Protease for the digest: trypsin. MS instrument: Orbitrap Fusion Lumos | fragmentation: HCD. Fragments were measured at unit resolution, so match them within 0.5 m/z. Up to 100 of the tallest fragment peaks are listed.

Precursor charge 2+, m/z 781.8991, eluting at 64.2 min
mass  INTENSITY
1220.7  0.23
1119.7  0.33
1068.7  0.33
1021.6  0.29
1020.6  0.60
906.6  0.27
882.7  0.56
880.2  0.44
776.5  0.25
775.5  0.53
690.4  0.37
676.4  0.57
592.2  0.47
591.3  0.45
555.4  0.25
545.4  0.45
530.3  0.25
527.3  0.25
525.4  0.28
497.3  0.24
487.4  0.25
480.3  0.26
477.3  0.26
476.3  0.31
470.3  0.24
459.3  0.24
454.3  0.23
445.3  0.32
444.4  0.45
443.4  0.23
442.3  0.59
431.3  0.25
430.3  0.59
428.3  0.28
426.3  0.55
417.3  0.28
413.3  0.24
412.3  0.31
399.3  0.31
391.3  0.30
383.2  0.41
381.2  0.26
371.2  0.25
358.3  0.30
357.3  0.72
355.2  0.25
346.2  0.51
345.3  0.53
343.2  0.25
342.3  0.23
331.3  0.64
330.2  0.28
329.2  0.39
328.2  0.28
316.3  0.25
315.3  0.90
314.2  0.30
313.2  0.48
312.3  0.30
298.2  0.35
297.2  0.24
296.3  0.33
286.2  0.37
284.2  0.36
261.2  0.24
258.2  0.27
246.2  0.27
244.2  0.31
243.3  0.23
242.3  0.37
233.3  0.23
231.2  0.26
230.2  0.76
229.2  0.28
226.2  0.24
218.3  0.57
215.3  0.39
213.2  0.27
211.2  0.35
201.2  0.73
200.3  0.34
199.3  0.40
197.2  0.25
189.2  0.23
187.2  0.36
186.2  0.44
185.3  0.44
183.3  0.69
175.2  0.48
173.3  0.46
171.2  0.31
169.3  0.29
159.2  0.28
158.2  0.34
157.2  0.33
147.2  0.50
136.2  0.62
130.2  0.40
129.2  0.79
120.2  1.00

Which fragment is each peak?
y1 +K (147.2), y2 +A (218.3), y3 +I (331.3), y4 +V (430.3), y5 +D (545.4), y6 +M (676.4), y7 +V (775.5), y8 +M (906.6), y9 +N (1020.6), y10 +V (1119.7), y11 +T (1220.7), b3 +GGD (230.2), b4 +L (343.2), b5 +T (444.4), y1-H2O (129.2), y4-H2O (412.3), y5-H2O (527.3), b5-H2O (426.3), b6-H2O (525.4), y7 isotope (776.5), y9 isotope (1021.6)

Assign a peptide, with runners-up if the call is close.
GGDLTVNMVMDVIAK
Assignment confidence: very strong, 99%

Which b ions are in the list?
b3, b4 and b5.